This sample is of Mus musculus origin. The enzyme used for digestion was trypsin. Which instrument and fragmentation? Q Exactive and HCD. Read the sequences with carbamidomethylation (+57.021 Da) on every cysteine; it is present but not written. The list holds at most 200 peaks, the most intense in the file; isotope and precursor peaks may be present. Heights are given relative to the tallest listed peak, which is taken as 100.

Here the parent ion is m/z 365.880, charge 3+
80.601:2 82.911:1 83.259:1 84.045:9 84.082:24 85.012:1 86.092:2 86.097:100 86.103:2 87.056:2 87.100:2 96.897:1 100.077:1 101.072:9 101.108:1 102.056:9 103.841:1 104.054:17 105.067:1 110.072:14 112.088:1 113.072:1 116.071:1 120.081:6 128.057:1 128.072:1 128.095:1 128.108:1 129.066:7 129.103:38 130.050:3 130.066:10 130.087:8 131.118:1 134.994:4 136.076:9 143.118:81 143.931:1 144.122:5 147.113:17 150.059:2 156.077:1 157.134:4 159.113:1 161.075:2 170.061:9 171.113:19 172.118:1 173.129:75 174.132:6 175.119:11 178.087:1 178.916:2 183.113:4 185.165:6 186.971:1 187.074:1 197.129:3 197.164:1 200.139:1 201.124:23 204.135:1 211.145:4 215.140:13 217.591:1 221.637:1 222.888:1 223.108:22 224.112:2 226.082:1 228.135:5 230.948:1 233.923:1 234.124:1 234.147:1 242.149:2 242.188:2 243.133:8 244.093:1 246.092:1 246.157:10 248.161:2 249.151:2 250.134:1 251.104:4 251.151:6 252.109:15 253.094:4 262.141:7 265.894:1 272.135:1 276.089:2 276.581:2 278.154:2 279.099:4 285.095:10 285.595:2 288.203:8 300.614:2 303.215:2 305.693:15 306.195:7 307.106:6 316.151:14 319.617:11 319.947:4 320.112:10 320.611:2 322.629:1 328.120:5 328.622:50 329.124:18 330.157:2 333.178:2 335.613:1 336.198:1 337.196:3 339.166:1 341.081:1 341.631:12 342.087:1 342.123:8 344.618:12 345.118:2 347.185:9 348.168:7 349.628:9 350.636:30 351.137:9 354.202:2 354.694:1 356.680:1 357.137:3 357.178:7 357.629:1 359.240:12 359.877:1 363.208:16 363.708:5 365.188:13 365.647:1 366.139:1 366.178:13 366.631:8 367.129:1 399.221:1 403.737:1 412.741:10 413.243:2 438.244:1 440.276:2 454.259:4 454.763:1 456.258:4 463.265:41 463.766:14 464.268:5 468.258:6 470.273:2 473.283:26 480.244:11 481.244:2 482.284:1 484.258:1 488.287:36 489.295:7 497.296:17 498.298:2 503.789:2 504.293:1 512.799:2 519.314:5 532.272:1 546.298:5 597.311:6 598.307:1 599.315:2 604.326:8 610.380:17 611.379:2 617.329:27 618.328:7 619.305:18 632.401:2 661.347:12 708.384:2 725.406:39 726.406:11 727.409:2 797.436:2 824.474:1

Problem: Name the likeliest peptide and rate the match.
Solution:
* AVTVDLGHRK: confident

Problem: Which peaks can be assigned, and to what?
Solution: imm K-NH3 84.08, imm L/I 86.10, imm L/I isotope 87.10, imm K 101.11, imm H 110.07, imm R-NH3 112.09, y1-H2O 129.10, y1-NH3 130.09, a2 143.12, a2 isotope 144.12, y1 147.11, b2 171.11, b2 isotope 172.12, y4++ 249.15, y2 303.22, y5++ 305.69, y5++ isotope 306.20, internal TVD 316.15, y6-H2O++ 354.20, y6-NH3++ 354.69, precursor-H2O+++ 359.88, y6++ 363.21, y6++ isotope 363.71, y7-H2O++ 403.74, y7++ 412.74, y7++ isotope 413.24, y3 440.28, y8-H2O++ 454.26, y8-H2O++ isotope 454.76, y8++ 463.27, y8++ isotope 463.77, y8++ 2nd isotope 464.27, y4 497.30, y4 isotope 498.30, y9-H2O++ 503.79, y9-H2O++ isotope 504.29, y9++ 512.80, y5 610.38, y5 isotope 611.38, y6-NH3 708.38, y6 725.41, y6 isotope 726.41, y6 2nd isotope 727.41, y7 824.47
Probable co-eluting peptide: AGMNIAR, 2+, precursor 366.69. Ions: b2 129.07, y1 175.12, y2 246.16, y3 359.24, y4 473.28, y5 604.33, y6 661.35